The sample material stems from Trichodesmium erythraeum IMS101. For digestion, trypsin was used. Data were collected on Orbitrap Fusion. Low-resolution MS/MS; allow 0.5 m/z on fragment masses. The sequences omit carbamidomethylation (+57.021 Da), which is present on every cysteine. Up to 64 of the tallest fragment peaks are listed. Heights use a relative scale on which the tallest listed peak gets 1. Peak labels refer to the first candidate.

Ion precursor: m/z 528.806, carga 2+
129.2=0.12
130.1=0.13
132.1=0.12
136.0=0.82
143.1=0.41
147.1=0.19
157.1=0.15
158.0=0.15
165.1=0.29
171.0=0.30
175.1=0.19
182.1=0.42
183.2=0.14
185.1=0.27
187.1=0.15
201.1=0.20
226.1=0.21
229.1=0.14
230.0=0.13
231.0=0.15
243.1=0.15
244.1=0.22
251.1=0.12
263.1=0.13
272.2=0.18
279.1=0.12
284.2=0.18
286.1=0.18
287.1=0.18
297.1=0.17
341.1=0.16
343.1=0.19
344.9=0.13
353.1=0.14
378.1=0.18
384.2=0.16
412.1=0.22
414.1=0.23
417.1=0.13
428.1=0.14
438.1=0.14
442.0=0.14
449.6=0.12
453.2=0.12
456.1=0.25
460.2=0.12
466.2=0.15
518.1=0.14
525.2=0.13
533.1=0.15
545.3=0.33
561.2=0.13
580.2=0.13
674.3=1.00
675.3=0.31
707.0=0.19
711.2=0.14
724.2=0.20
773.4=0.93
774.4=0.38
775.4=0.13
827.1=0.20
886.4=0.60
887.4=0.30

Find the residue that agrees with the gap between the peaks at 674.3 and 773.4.
A difference of 99.1 is observed; it matches valine (V), residue mass 99.1.

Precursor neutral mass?
1055.597 Da, obtained as 2 × (m/z − 1.00728).

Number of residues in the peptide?
9 residues long.

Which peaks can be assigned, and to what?
175.1 -> y1+ +R, 417.1 -> y3+ +LE, 545.3 -> y4+ +Q, 674.3 -> y5+ +E, 773.4 -> y6+ +V, 886.4 -> y7+ +L, 171.0 -> b2+ +GI, 284.2 -> b3+ +L, 157.1 -> y1-H2O+, 286.1 -> y2-H2O+, 287.1 -> y2-NH3+, 143.1 -> a2+, 675.3 -> y5+ isotope, 774.4 -> y6+ isotope, 887.4 -> y7+ isotope

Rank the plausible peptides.
GILVEQLER
Certainty: secure, 99%

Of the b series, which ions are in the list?
b2 and b3.

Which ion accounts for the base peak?
m/z 674.3 = y5+; the last 5 residues (EQLER), charge 1+.

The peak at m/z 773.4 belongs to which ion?
Ion y6+ is the peak at m/z 773.4: the last 6 residues (VEQLER), charge 1+.